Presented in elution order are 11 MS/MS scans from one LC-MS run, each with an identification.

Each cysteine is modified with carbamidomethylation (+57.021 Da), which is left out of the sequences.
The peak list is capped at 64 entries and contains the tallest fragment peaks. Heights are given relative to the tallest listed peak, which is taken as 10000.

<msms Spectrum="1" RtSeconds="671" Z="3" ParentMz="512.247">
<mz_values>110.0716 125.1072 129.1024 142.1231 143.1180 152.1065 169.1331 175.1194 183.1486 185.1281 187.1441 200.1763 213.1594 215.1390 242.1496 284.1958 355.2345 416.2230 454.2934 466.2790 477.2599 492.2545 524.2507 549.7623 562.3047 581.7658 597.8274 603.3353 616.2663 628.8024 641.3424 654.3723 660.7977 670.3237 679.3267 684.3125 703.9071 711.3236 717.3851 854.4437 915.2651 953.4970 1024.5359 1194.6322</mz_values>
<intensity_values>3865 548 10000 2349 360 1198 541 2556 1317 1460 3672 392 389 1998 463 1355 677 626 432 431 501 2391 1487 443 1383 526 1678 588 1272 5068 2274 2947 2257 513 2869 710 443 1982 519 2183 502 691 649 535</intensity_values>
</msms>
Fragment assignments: y1 = 175.1194; y9++ = 524.2507; y10++ = 581.7658; y12++ = 660.7977; y13++ = 711.3236; b2 = 215.1390; y4-CH4SO = 416.2230; y9-CH4SO++ = 492.2545; y10-CH4SO++ = 549.7623; y12-CH4SO++ = 628.8024; y13-CH4SO++ = 679.3267; a2 = 187.1441
First choice: LTGTDARDPQSAM[+15.9949]R (0.90)
Calculated monoisotopic mass: 1533.7206 Da | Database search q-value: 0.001 | Species: Caulobacter vibrioides | Measured neutral mass: 1533.719 Da

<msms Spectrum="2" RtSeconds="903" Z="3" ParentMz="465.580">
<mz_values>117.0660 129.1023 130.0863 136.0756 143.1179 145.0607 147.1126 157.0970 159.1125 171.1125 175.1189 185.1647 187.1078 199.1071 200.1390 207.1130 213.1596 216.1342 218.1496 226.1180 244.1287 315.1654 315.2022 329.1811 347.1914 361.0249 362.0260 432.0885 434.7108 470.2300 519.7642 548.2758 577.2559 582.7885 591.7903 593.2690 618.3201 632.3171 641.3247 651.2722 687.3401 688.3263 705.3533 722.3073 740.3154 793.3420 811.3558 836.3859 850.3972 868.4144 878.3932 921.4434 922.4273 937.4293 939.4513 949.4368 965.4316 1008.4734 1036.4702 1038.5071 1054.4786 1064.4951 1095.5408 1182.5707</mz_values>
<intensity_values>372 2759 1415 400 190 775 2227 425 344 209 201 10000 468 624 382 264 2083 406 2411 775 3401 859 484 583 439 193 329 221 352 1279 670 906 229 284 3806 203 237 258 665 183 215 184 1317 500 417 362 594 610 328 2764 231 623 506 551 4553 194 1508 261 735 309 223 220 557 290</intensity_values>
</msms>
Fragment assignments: y1 = 147.1126; y2 = 218.1496; y3 = 347.1914; y5 = 618.3201; y6 = 705.3533; y7 = 868.4144; y7++ = 434.7108; y8 = 939.4513; y8++ = 470.2300; y9++ = 519.7642; y10 = 1095.5408; y10++ = 548.2758; y11 = 1182.5707; y11++ = 591.7903; y12++ = 641.3247; b2 = 213.1596; y1-H2O = 129.1023; y1-NH3 = 130.0863; y2-H2O = 200.1390; y3-H2O = 329.1811; y6-H2O = 687.3401; y6-NH3 = 688.3263; y7-H2O = 850.3972; y8-H2O = 921.4434; y8-NH3 = 922.4273; y11-H2O++ = 582.7885; y12-H2O++ = 632.3171; a2 = 185.1647; int(SG-CO) = 117.0660; int(VA-CO) = 143.1179; int(SG) = 145.0607; int(GV) = 157.0970; int(VS-CO) = 159.1125; int(VA) = 171.1125; int(VS) = 187.1078; int(VSG-H2O) = 226.1180; int(VSG) = 244.1287; int(SGVA) = 315.1654; immonium Y = 136.0756
First choice: IVSGVAYSRDEAK (0.99)
Calculated monoisotopic mass: 1393.7201 Da | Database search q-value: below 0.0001 | Species: Caulobacter vibrioides | Measured neutral mass: 1393.718 Da

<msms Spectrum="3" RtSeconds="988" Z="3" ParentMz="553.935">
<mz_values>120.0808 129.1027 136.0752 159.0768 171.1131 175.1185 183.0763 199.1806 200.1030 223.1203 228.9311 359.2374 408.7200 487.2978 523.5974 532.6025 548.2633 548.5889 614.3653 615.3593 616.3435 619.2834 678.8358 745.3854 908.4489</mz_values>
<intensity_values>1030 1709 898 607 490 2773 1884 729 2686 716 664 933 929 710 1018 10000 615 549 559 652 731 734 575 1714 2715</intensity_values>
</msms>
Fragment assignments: y1 = 175.1185; y3 = 359.2374; y7++ = 408.7200; y11++ = 678.8358; precursor-CH4SO+++ = 532.6025; precursor-NH3+++ = 548.2633; immonium Y = 136.0752
First choice: M[+15.9949]RVYYDRDADLAR (0.90)
Calculated monoisotopic mass: 1658.7835 Da | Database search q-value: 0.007 | Species: Caulobacter vibrioides | Measured neutral mass: 1658.783 Da
Another precursor seems to contribute: AQYEEIAQR (2+, m/z 554.27): b2 = 200.1030; y4 = 487.2978; y5 = 616.3435; y6 = 745.3854; y7 = 908.4489

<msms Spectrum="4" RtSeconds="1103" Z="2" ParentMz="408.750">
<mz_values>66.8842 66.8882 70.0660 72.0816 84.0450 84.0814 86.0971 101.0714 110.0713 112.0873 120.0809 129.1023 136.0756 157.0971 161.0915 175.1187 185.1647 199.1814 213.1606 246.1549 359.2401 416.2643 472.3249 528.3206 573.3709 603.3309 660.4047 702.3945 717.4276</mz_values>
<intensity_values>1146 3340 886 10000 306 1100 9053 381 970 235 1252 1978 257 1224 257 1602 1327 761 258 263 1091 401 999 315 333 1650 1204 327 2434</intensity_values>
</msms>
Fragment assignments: y1 = 175.1187; y2 = 246.1549; y3 = 359.2401; y4 = 472.3249; y5 = 573.3709; y6 = 660.4047; y7 = 717.4276; b2 = 157.0971; a2 = 129.1023; immonium V = 72.0816; immonium L/I = 86.0971; immonium R-NH3 = 112.0873
First choice: VGSTIIAR (0.99)
Calculated monoisotopic mass: 815.4865 Da | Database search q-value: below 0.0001 | Species: Caulobacter vibrioides | Measured neutral mass: 815.485 Da

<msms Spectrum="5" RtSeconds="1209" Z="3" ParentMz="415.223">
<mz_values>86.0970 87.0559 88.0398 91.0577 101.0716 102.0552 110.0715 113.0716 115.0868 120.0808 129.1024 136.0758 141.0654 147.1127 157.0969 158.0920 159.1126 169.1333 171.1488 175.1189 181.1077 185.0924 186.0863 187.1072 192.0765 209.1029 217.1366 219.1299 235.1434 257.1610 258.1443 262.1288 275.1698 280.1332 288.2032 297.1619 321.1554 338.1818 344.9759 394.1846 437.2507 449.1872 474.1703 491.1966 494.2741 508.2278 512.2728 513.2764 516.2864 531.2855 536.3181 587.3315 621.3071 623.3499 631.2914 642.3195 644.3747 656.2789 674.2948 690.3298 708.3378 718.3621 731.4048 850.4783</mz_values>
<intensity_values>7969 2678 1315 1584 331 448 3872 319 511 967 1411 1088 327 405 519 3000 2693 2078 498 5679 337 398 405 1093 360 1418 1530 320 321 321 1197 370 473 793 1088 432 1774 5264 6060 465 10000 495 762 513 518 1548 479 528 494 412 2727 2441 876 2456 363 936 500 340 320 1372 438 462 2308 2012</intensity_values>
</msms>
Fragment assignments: y1 = 175.1189; y2 = 338.1818; y3 = 437.2507; y3++ = 219.1299; y4 = 536.3181; y5 = 623.3499; y8 = 850.4783; y9++ = 494.2741; b2 = 186.0863; b4 = 394.1846; b6 = 508.2278; b7 = 621.3071; b8 = 708.3378; y2-NH3 = 321.1554; b6-NH3 = 491.1966; b8-H2O = 690.3298; a1 = 87.0559; a2 = 158.0920; int(SV-CO) = 159.1126; int(AH-CO) = 181.1077; int(SV) = 187.1072; int(AH) = 209.1029; int(GIS) = 258.1443; immonium L/I = 86.0970; immonium H = 110.0715; immonium Y = 136.0758
First choice: NAAHGGISVVYR (0.99)
Calculated monoisotopic mass: 1242.6469 Da | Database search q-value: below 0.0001 | Species: Caulobacter vibrioides | Measured neutral mass: 1242.647 Da

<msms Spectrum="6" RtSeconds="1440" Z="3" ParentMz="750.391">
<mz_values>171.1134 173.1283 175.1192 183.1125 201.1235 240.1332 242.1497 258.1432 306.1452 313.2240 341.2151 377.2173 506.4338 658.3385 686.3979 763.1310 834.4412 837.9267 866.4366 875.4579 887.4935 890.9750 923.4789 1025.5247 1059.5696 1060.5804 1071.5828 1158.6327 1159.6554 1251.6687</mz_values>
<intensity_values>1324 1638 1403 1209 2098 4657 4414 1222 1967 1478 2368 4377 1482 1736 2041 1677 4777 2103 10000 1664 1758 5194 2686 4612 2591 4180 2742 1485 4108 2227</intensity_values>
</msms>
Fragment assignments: y1 = 175.1192; y7 = 875.4579; y9 = 1071.5828; y11++ = 658.3385; y15++ = 837.9267; y16++ = 866.4366; b2 = 201.1235; b3 = 258.1432; y11-CH4SO = 1251.6687; y16-CH4SO++ = 834.4412; b2-H2O = 183.1125; b3-H2O = 240.1332; a2 = 173.1283; int(TGF) = 306.1452
First choice: VTGFLGSGSKPM[+15.9949]PVSEKEVQR (0.90)
Calculated monoisotopic mass: 2248.1522 Da | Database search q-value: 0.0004 | Species: Caulobacter vibrioides | Measured neutral mass: 2248.151 Da

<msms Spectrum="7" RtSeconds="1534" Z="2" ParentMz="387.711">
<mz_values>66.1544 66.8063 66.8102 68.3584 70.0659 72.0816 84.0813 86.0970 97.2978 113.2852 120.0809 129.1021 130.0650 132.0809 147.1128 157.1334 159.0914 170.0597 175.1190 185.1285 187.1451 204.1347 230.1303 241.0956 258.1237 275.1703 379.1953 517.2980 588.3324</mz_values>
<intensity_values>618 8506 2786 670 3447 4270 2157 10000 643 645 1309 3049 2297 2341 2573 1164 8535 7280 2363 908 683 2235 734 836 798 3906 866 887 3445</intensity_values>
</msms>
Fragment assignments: y1 = 147.1128; y2 = 204.1347; y3 = 275.1703; y5 = 517.2980; y6 = 588.3324; b2 = 258.1237; y1-H2O = 129.1021; a2 = 230.1303; precursor-NH3++ = 379.1953; int(AL-CO) = 157.1334; int(AL) = 185.1285; immonium K-NH3 = 84.0813; immonium L/I = 86.0970; immonium W = 159.0914
First choice: WALEAGK (0.99)
Calculated monoisotopic mass: 773.4072 Da | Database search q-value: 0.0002 | Species: Caulobacter vibrioides | Measured neutral mass: 773.407 Da

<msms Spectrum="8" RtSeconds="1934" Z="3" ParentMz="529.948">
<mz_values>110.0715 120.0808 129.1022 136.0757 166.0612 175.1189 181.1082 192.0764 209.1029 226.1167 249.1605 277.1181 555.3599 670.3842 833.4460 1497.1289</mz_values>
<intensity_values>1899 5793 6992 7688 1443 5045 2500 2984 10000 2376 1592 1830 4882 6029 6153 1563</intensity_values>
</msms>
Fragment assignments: y1 = 175.1189; y5 = 555.3599; y6 = 670.3842; y7 = 833.4460; b2 = 209.1029; a2 = 181.1082; immonium H = 110.0715; immonium F = 120.0808; immonium Y = 136.0757
First choice: AHFGDKVYDAVIPR (0.90)
Calculated monoisotopic mass: 1586.8205 Da | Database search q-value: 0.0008 | Species: Caulobacter vibrioides | Measured neutral mass: 1586.822 Da

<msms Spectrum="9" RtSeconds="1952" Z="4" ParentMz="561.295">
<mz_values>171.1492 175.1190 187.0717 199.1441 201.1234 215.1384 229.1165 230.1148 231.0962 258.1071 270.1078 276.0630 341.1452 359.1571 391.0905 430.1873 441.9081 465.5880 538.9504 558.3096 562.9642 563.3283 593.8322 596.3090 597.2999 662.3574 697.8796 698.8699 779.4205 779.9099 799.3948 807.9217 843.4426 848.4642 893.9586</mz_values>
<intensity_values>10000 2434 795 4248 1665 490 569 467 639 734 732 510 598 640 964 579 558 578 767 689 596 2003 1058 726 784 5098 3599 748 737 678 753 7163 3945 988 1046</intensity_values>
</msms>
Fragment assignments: y1 = 175.1190; y10++ = 558.3096; y11++ = 593.8322; y12++ = 662.3574; y12+++ = 441.9081; y13++ = 697.8796; y13+++ = 465.5880; y14++ = 779.4205; y15++ = 807.9217; y15+++ = 538.9504; y16++ = 843.4426; y17++ = 893.9586; y17+++ = 596.3090; b2 = 199.1441; y15-NH3++ = 799.3948; a2 = 171.1492; int(GE) = 187.0717; int(IS) = 201.1234; int(TAG) = 230.1148; int(ET) = 231.0962; int(AGE) = 258.1071; int(AGET) = 359.1571
First choice: VVAGETAGYAHAAEISEAAIRR (0.90)
Calculated monoisotopic mass: 2241.1502 Da | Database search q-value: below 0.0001 | Species: Caulobacter vibrioides | Measured neutral mass: 2241.151 Da

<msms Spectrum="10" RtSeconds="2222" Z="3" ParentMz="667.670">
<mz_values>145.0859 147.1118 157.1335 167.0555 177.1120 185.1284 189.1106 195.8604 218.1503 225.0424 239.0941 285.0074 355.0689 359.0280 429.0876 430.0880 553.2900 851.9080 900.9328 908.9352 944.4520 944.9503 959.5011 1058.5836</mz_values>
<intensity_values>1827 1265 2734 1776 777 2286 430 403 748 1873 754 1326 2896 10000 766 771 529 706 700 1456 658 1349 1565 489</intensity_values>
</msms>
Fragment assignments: y1 = 147.1118; y2 = 218.1503; y8 = 959.5011; y9 = 1058.5836; y15++ = 851.9080; y16++ = 908.9352; y17++ = 944.4520; b2 = 185.1284; a2 = 157.1335; y17++ isotope = 944.9503
First choice: IANGSFESHVELEQELAK (0.90)
Calculated monoisotopic mass: 1999.9851 Da | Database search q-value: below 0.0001 | Species: Caulobacter vibrioides | Measured neutral mass: 1999.988 Da

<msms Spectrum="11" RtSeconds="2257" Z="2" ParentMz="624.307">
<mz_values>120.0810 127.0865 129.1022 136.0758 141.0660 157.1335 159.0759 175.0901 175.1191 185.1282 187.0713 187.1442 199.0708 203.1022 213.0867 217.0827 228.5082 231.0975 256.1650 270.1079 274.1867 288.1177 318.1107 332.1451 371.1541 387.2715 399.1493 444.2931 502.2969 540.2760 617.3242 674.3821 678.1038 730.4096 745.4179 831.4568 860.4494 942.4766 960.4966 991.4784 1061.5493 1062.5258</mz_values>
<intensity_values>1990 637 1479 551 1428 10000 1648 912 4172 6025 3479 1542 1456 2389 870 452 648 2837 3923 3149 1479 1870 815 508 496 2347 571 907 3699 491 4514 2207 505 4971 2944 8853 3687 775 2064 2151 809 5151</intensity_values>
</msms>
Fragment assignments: y1 = 175.1191; y2 = 274.1867; y3 = 387.2715; y4 = 502.2969; y5 = 617.3242; y6 = 730.4096; y7 = 831.4568; y8 = 960.4966; y9 = 1061.5493; b2 = 187.0713; b3 = 288.1177; b3-H2O = 270.1079; b4-H2O = 399.1493; a2 = 159.0759; int(DT-H2O) = 199.0708; int(TE-CO) = 203.1022; int(TE-H2O) = 213.0867; int(DT) = 217.0827; int(TE) = 231.0975; int(TET) = 332.1451
First choice: ADTETLDDLVR (0.99)
Calculated monoisotopic mass: 1246.6041 Da | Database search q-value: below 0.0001 | Species: Caulobacter vibrioides | Measured neutral mass: 1246.599 Da

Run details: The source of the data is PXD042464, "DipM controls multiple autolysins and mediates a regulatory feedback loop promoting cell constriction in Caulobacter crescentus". Organism(s): Caulobacter vibrioides. The study maps protein interaction partners of the cell-division regulator DipM and its autolysin targets in Caulobacter crescentus by crosslinking co-immunoprecipitation and mass spectrometry. These runs belong to the SdpA-FLAG bait experiment, in which the FLAG-tagged lytic transglycosylase SdpA is compared with an untagged SdpA control strain. Sample conditions: strain: NA1000 derivative; material: cells; extract: anti-FLAG co-immunoprecipitation after formaldehyde crosslinking. Enzyme: trypsin. Acquisition: HCD on Q Exactive Plus.